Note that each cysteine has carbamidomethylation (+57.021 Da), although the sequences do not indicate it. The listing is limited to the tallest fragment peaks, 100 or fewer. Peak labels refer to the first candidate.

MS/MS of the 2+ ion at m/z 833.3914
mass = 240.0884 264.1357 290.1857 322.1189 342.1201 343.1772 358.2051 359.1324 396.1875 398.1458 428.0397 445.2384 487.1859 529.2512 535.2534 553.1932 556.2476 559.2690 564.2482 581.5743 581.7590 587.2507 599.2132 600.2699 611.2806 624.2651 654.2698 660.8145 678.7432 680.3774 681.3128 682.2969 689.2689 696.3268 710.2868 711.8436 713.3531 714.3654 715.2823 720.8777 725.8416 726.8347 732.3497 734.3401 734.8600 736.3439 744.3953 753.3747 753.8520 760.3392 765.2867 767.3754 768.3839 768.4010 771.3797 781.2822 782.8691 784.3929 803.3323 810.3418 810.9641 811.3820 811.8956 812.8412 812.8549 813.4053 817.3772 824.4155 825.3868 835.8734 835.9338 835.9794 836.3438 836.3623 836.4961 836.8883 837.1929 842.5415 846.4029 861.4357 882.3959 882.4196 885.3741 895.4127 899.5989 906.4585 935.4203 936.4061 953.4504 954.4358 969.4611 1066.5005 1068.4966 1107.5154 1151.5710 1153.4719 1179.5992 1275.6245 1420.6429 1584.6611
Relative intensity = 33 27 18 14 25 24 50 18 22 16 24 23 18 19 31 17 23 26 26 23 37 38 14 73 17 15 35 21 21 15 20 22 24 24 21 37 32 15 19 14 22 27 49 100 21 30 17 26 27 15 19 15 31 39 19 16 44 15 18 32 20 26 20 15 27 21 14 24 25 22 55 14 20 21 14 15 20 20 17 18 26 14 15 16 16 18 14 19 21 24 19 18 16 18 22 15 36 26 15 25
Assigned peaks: 358.2051 y3; 445.2384 y4; 559.2690 y5; 767.3754 y7; 882.3959 y8; 953.4504 y9; 1066.5005 y10; 1179.5992 y11; 734.3401 y13 2+; 782.8691 y14 2+; 359.1324 b3; 487.1859 b4; 600.2699 b5; 713.3531 b6; 784.3929 b7; 1107.5154 b10; 611.2806 b11 2+; 760.3392 b14 2+; 935.4203 y9-H2O; 936.4061 y9-NH3; 725.8416 y13-NH3 2+; 696.3268 b6-NH3
Peptide: TPCQLLADHANSPNK (prob. 0.99)
Modified residues: only the fixed ones; Chemical formula: C69H112N22O24S; Calculated monoisotopic mass: 1664.7941 Da; Precursor mass error: -15.5 ppm; Bonds covered: 12 of 14; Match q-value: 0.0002; Measured neutral mass: 1664.768 Da

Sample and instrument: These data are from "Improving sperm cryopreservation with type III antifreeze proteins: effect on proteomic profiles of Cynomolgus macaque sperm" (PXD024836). Conditions of this sample: organism: Macaca fascicularis; material: sperm. Proteolysis was carried out with trypsin. MS/MS acquired on timsTOF Pro.